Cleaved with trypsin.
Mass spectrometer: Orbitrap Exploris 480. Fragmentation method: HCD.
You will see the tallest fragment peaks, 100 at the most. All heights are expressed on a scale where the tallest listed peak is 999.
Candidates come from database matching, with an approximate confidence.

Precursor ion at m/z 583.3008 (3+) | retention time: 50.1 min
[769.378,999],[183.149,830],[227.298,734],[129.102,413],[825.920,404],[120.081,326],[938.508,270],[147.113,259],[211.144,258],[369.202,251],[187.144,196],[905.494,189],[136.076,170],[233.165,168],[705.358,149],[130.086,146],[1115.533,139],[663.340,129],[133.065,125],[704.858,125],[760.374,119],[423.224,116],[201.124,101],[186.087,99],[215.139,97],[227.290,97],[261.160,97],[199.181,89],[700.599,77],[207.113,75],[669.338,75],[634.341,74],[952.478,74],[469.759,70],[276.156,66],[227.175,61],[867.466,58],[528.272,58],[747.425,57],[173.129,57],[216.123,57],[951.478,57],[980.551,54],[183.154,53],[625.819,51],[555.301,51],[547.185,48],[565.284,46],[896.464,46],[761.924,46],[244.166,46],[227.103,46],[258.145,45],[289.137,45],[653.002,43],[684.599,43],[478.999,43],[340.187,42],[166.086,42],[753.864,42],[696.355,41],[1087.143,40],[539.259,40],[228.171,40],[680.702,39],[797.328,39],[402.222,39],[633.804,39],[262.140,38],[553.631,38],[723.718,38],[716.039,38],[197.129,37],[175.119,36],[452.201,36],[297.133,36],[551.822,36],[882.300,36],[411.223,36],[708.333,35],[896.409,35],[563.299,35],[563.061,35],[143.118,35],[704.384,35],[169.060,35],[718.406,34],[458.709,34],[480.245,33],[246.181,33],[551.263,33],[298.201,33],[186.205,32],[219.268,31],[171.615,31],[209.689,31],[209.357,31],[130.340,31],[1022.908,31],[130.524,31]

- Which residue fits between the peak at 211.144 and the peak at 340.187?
  The gap is 129.043, which matches glutamate (E), residue mass 129.043.

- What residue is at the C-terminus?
  That is lysine (K).

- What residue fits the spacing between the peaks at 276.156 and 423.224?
  gap=147.068; residue=phenylalanine (F); residue mass=147.068

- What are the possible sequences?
  PIEASIRGELSGDFEK (99%)

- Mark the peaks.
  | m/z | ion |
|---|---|
| 147.11 | y1 |
| 276.16 | y2 |
| 423.22 | y3 |
| 625.82 | y11++ |
| 669.34 | y12++ |
| 704.86 | y13++ |
| 769.38 | y14++ |
| 825.92 | y15++ |
| 211.14 | b2 |
| 340.19 | b3 |
| 411.22 | b4 |
| 663.34 | b13++ |
| 129.10 | y1-H2O |
| 130.09 | y1-NH3 |
| 258.15 | y2-H2O |
| 289.14 | y5-H2O++ |
| 760.37 | y14-H2O++ |
| 480.25 | b5-H2O |
| 183.15 | a2 |
| 173.13 | internal-SI-CO |
| 201.12 | internal-SI |
| 120.08 | imm F |
| 705.36 | y13++ isotope |

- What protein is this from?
  Annexin A6 (ANXA6, P08133), residues 225 to 240.

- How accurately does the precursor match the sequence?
  That is an error of +1.0 ppm, since the calculated m/z is 583.3002.

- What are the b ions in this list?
  b2, b3, b4 and b13.